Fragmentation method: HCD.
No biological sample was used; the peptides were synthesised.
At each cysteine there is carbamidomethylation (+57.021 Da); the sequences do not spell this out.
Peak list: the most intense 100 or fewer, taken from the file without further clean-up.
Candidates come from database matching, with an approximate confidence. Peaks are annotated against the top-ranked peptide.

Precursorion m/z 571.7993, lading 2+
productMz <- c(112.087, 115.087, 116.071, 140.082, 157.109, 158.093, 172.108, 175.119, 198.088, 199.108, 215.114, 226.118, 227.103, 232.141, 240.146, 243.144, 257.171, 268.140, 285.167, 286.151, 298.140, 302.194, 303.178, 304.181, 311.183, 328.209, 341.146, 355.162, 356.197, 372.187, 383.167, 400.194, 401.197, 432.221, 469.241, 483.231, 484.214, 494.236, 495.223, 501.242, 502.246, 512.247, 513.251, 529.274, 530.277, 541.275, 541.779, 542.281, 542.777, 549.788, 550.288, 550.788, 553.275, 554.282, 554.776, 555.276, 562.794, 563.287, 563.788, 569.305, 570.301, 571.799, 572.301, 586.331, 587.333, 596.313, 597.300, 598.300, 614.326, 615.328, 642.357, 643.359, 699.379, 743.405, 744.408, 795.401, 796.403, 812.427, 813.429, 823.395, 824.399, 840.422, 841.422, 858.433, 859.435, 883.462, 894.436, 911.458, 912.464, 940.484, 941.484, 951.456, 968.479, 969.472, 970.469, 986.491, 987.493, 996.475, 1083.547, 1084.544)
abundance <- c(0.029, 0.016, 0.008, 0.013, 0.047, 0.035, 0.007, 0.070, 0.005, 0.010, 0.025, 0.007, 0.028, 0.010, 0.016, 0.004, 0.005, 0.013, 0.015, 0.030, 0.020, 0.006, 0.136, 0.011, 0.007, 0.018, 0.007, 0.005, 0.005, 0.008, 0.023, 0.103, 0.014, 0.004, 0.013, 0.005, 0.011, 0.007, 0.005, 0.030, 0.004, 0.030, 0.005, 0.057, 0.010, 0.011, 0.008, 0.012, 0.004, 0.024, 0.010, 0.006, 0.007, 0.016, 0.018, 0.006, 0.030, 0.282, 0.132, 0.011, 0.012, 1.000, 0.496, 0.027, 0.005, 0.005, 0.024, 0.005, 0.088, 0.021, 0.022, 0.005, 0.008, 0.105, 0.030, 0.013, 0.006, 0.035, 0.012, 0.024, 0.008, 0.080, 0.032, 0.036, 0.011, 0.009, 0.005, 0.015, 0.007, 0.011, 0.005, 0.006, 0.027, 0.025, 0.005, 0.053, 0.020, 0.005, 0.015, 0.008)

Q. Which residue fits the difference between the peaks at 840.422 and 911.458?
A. Gap: 71.036 | Match: alanine (A) | Residue mass: 71.037

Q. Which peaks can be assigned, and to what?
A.
mz,ion
175.119,y1
232.141,y2
303.178,y3
432.221,y4
529.274,y5
642.357,y6
743.405,y7
858.433,y8
986.491,y9
285.167,b2
400.194,b3
501.242,b4
614.326,b5
356.197,b6++
840.422,b7
911.458,b8
968.479,b9
157.109,y1-H2O
158.093,y1-NH3
215.114,y2-NH3
286.151,y3-NH3
512.247,y5-NH3
268.140,b2-NH3
383.167,b3-NH3
483.231,b4-H2O
484.214,b4-NH3
596.313,b5-H2O
597.300,b5-NH3
823.395,b7-NH3
894.436,b8-NH3
951.456,b9-NH3
257.171,a2
586.331,a5
812.427,a7
883.462,a8
940.484,a9
562.794,precursor-H2O++
563.287,precursor-NH3++
571.799,precursor++
199.108,internal-PE-CO
227.103,internal-PE
298.140,internal-PEA
355.162,internal-PEAG
112.087,imm(R-NH3)
304.181,y3 M+1
401.197,b3 M+1
502.246,b4 M+1
513.251,y5-NH3 M+1
530.277,y5 M+1
563.788,precursor-NH3++ M+1
572.301,precursor++ M+1
587.333,a5 M+1
598.300,b5-NH3 M+1
615.328,b5 M+1
643.359,y6 M+1
744.408,y7 M+1
813.429,a7 M+1
824.399,b7-NH3 M+1
841.422,b7 M+1
859.435,y8 M+1
912.464,b8 M+1
941.484,a9 M+1
987.493,y9 M+1

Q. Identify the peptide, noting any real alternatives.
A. RQDTLPEAGR
Certainty: 99%

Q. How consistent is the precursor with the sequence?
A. Referenced to the computed m/z of 571.7993, the error is +0.1 ppm.